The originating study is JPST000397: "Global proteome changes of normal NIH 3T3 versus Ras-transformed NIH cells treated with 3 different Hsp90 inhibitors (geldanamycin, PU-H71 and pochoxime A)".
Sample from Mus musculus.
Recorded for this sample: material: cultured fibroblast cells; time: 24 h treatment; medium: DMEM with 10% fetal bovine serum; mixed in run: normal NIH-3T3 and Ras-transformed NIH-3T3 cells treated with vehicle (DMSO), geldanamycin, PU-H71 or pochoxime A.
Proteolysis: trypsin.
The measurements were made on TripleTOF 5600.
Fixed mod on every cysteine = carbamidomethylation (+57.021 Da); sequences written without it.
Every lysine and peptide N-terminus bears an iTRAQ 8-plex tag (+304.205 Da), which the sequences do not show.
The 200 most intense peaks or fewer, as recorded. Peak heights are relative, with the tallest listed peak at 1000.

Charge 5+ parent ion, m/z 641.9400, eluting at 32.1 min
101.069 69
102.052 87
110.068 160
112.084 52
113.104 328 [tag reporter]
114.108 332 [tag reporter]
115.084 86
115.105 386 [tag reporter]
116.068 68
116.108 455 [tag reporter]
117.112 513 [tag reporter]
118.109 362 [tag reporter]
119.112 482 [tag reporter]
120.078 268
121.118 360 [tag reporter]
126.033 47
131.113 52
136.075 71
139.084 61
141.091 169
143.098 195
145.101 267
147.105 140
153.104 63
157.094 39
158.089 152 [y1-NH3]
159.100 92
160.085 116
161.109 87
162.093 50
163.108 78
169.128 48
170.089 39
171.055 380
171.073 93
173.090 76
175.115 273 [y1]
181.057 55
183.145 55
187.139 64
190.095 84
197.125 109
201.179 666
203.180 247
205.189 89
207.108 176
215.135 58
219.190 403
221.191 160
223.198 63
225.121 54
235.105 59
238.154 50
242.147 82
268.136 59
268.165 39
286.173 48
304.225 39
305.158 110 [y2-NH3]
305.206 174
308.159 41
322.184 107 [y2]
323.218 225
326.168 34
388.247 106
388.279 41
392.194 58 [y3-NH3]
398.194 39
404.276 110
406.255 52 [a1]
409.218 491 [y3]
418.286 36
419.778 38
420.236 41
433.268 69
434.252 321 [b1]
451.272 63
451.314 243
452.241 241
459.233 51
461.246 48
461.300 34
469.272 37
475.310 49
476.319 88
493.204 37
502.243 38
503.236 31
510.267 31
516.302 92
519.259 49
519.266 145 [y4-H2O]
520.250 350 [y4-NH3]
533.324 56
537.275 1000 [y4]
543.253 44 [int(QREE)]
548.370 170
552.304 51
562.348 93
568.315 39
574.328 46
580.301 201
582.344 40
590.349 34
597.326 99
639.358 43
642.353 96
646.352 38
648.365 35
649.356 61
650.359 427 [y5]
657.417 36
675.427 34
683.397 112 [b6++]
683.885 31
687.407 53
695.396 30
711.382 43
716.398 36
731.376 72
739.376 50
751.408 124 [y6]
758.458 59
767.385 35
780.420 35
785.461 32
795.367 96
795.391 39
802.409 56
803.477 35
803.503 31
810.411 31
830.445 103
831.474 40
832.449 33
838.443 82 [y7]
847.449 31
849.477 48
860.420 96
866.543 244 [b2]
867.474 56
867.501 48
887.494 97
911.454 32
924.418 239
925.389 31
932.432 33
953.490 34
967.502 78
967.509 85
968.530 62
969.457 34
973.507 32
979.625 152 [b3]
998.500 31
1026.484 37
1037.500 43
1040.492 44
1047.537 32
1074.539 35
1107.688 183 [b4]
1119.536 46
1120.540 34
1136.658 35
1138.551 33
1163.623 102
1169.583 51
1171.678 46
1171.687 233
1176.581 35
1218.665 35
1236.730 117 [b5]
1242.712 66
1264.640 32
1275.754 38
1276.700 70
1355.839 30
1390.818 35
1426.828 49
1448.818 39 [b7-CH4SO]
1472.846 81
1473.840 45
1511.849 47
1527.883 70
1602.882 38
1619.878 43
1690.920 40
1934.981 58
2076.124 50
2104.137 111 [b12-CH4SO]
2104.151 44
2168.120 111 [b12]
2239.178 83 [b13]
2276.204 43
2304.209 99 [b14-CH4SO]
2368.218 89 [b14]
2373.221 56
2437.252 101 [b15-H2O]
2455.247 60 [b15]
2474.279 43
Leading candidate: EKLQEEM(+15.99)LQREEAESTLQSFR (confidence 99%)
Modifications: oxidation on M7
Elemental formula: C122[13C]14H225N37[15N]2O47S
Precursor error: +2.8 ppm
Share of listed intensity explained: 40%
Bonds covered: 15 of 20
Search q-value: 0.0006
Organism: Mus musculus
Precursor neutral mass: 3204.664 Da